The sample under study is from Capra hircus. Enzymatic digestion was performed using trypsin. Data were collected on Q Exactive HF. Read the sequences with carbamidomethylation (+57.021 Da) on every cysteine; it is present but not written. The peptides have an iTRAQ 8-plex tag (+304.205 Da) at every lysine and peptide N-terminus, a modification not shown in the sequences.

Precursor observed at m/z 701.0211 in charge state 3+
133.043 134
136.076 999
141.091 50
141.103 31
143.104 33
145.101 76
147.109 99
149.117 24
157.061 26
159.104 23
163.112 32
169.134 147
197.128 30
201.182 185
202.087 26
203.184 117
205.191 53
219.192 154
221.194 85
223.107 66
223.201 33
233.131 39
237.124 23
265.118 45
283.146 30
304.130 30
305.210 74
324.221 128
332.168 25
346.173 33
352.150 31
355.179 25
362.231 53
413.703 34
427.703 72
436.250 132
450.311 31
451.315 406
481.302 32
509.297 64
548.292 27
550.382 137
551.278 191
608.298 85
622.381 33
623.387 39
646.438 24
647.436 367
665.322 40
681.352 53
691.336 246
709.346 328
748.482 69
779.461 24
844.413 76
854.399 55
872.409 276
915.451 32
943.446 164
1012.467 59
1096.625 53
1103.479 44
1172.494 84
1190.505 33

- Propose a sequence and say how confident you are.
  MDGTYACSYTPVK, probability 0.99

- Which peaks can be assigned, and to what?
  y1	451.315
y2	550.382
y3	647.436
y3++	324.221
y4	748.482
b1	436.250
b2	551.278
b3	608.298
b4	709.346
b5	872.409
b6	943.446
b7	1103.479
b8	1190.505
b4-H2O	691.336
b5-H2O	854.399
b8-H2O	1172.494
a4	681.352
a5	844.413
a6	915.451
int. PV-CO	169.134
int. PV	197.128
int. TY-CO	237.124
int. TY	265.118
int. SYT	352.150
immonium C(cam)	133.043
immonium Y	136.076
cleaved tag	305.210